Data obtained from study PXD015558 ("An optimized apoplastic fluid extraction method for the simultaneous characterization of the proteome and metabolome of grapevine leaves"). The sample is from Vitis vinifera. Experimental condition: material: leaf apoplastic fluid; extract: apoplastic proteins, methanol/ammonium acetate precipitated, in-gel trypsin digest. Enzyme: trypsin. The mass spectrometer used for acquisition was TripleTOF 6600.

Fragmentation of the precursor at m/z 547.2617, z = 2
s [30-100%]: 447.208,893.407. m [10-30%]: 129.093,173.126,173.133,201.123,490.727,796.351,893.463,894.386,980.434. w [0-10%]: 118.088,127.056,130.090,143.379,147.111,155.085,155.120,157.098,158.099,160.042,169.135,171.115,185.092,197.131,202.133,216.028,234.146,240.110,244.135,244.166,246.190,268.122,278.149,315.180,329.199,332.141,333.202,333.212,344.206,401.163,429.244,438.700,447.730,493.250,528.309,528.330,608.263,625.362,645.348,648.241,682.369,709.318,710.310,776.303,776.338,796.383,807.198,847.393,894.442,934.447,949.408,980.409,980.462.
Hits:
#1 ISPSTDC(+57.02)SKV: 99%
Elemental formula: C44H76N12O18S
Monoisotopic mass: 1092.5121 Da
Mass error: -3.0 ppm
Matched intensity: 58%
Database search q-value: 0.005
Specificity: one end was not made by the enzyme
Order taken from the database: none
Assignments:
ion	m/z
y8(2+)	447.208
y8	893.407
y7	796.351
a2	173.126
b2	201.123
y9	980.434
y9(2+)	490.727
y6	709.318
internal PSTD	401.163
y4	493.250
y5	608.263
internal SP	185.092
y8-NH3(2+)	438.700
internal PSTDC(+57.02)S	648.241
y6 isotope	710.310
y1	118.088
internal SP-CO	157.098
y2	246.190
y3	333.212